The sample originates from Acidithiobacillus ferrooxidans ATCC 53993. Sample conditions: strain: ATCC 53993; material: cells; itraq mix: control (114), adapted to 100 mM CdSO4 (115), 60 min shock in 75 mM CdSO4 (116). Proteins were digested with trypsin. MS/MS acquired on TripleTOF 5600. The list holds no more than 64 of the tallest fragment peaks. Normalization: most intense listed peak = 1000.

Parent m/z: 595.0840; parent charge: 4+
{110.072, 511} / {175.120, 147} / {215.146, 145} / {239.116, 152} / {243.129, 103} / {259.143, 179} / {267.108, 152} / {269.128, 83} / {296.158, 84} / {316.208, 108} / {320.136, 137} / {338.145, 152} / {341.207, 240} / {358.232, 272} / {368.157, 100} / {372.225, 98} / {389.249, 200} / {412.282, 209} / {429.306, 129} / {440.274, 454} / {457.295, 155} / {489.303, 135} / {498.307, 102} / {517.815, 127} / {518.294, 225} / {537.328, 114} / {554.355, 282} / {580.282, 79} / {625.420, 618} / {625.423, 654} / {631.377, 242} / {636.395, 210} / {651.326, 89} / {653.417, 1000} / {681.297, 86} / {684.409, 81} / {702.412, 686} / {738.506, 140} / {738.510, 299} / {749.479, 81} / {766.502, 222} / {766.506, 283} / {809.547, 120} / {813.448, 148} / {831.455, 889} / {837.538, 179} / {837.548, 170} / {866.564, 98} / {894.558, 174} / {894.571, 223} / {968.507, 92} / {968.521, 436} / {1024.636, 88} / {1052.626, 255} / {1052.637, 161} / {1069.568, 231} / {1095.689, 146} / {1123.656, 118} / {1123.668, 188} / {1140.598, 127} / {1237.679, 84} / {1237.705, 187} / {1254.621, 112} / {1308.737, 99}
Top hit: [+144.1021]-GRVPVIAGTGANATHEAIELTR
ID confidence: 99%
Formula: C99[13C]3H173N32[15N]O32 | Precursor mass error: +3.1 ppm | Explained intensity: 77% | Protein: 4-hydroxy-tetrahydrodipicolinate synthase (dapA, B5ELM5) | Position in protein: 69-90 | Protein's organism: Acidithiobacillus ferrooxidans | Precursor neutral mass: 2376.307 Da | Order not fixed by the main ion series: G1-R2, L20-T21
Fragment matches:
  175.120 y1
  389.249 y3
  518.294 y4
  631.377 y5
  702.412 y6
  831.455 y7
  968.521 y8
  1069.568 y9
  1140.598 y10
  1254.621 y11
  358.232 b2
  457.295 b3
  554.355 b4
  653.417 b5
  766.506 b6
  837.538 b7
  894.558 b8
  498.307 b9²⁺
  1052.637 b10
  1123.668 b11
  1237.705 b12
  1308.737 b13
  259.143 y2-NH3
  372.225 y3-NH3
  684.409 y6-H2O
  813.448 y7-H2O
  341.207 b2-NH3
  440.274 b3-NH3
  537.328 b4-NH3
  636.395 b5-NH3
  749.479 b6-NH3
  489.303 b9-H2O²⁺
  517.815 b10-H2O²⁺
  429.306 a3
  625.423 a5
  738.510 a6
  809.547 a7
  866.564 a8
  1024.636 a10
  267.108 internal HE
  320.136 internal HEA-H2O
  338.145 internal HEA
  368.157 internal THE
  110.072 imm. H